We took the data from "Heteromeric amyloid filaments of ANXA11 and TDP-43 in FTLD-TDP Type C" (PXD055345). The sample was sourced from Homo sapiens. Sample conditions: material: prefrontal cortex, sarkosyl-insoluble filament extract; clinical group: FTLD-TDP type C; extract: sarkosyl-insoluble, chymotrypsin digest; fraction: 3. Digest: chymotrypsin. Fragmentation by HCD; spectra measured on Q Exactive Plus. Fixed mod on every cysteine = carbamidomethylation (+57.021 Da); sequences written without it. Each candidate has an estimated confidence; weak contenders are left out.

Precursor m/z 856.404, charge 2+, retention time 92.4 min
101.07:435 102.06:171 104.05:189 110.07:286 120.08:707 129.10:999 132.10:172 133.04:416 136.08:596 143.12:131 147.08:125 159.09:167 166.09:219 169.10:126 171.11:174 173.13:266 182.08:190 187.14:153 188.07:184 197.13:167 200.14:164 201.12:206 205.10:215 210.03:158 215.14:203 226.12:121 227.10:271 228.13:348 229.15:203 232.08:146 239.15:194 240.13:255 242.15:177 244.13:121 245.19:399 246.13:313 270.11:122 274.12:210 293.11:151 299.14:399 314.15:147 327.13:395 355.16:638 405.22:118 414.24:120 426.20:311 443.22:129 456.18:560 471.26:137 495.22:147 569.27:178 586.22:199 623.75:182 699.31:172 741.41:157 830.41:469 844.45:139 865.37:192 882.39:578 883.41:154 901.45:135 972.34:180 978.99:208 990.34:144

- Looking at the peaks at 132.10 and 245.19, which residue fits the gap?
  Gap 113.09: leucine or isoleucine (L/I), residue mass 113.08.

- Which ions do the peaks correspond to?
  y1 +L: 132.10
y2 +L: 245.19
y3 +C: 405.22
y7: 830.41
y8 +A: 901.45
b2 +YY: 327.13
b3 +E: 456.18
b7: 882.39
b7-NH3: 865.37
a2: 299.14
internal QNA: 314.15
internal PEQ: 355.16
internal APEQ: 426.20
internal PEQACL: 699.31
imm(Q): 101.07
imm(E): 102.06
imm(C(cam)): 133.04
imm(Y): 136.08

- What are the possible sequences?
  YYEIQNAPEQACLL
Assignment confidence: confident, 99%
Next best: n/a